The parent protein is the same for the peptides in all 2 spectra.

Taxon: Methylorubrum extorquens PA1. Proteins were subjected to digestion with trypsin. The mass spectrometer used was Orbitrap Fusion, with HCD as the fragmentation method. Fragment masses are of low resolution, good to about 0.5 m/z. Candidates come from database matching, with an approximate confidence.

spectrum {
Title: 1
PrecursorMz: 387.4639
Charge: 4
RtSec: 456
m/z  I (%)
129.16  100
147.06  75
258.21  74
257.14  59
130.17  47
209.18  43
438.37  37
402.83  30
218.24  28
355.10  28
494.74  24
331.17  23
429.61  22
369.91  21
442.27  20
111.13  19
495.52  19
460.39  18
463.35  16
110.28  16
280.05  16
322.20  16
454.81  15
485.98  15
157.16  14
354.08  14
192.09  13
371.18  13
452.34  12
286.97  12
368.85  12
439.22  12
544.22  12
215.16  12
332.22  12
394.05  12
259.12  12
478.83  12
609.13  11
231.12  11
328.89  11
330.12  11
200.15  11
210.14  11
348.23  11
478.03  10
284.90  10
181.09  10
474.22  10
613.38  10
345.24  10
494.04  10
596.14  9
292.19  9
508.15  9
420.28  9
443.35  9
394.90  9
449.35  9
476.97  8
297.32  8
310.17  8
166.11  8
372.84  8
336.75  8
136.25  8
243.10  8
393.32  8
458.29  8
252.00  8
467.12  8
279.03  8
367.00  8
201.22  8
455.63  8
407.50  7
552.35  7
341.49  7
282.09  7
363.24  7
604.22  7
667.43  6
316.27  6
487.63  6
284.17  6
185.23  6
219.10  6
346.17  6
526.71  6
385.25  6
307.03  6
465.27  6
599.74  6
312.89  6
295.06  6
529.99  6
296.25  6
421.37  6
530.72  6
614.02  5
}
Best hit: LAHATKHNDVELAK
ID confidence: firm
Close rivals: none in contention
Peaks accounted for: 129.16 is y1-H2O; 147.06 is y1; 218.24 is y2; 331.17 is y3; 460.39 is y4; 463.35 is y8^2; 322.20 is b3; 609.13 is b11^2; 613.38 is y11^2; 393.32 is b4; 185.23 is b2

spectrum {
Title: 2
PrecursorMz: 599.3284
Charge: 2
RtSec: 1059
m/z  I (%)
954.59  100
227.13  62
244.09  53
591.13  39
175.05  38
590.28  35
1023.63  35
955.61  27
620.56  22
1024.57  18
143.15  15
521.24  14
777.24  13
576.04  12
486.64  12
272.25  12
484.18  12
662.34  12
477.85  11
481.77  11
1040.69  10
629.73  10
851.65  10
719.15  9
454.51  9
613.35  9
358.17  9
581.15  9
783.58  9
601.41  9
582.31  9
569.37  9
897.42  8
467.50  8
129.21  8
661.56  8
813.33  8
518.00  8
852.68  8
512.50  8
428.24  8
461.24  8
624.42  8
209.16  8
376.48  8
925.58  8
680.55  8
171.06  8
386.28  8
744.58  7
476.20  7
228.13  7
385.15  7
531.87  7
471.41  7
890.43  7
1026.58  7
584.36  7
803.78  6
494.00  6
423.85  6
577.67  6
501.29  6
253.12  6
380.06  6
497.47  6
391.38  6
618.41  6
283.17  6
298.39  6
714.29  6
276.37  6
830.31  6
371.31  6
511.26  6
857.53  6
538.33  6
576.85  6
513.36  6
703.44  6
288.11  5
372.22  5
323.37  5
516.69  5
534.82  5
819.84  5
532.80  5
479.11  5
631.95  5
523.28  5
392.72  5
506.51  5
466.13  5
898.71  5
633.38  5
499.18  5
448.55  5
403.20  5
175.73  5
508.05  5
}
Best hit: SRPLFIHGDR
ID confidence: firm
Close rivals: none in contention
Peaks accounted for: 954.59 is y8; 227.13 is b2-NH3; 244.09 is b2; 175.05 is y1; 590.28 is p-H2O^2; 1023.63 is b9; 955.61 is y8 iso1; 1024.57 is b9 iso1; 272.25 is y2-H2O; 484.18 is y4; 477.85 is y8^2; 851.65 is b7; 454.51 is b4; 601.41 is b5; 512.50 is b9^2; 744.58 is y6; 584.36 is b5-NH3; 857.53 is y7; 323.37 is b3-H2O

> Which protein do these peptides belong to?
ATP-dependent Clp protease ATP-binding subunit ClpX (clpX, A9W5F6).

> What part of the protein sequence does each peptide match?
LAHATKHNDVELAK (98-111), SRPLFIHGDR (404-413).

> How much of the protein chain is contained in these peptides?
Together they cover 24 out of 423 residues (6%).